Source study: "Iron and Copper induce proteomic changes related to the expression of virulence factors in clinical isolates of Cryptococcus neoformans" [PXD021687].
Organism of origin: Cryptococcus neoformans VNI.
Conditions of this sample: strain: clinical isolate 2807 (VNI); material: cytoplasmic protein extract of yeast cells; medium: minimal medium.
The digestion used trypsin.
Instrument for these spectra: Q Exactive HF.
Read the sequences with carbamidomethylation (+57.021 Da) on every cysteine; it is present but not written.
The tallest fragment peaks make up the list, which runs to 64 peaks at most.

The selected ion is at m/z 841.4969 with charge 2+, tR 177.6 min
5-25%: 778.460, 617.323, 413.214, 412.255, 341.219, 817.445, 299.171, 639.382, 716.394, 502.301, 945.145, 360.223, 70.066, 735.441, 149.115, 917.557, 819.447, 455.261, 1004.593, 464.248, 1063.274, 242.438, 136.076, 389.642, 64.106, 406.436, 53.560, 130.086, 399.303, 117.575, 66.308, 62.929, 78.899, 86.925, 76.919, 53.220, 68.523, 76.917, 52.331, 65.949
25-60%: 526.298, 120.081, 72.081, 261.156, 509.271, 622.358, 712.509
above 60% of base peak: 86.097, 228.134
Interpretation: LNLNAILLTVDAAVGGK (0.99)
Modifications: none
Elemental formula: C75H132N20O23
Calculated mass: 1680.9774 Da
Precursor mass error: +1.1 ppm
Bonds covered: 11 of 16
Source protein: L-lactate dehydrogenase (CNAG_03663, J9VGA2)
Location: 355-371
Taxon: Cryptococcus neoformans
Neutral mass: 1680.979 Da
Fragment ions: immonium V at 72.081, immonium L/I at 86.097, y(1)-NH3 at 130.086, b(2) at 228.134, y(3) at 261.156, int. LNA at 299.171, b(3) at 341.219, y(4) at 360.223, int. LNAI at 412.255, int. NLNA at 413.214, b(4) at 455.261, y(6) at 502.301, b(5)-NH3 at 509.271, b(5) at 526.298, y(7) at 617.323, b(6)-NH3 at 622.358, b(6) at 639.382, y(8) at 716.394, b(7)-NH3 at 735.441, y(9) at 817.445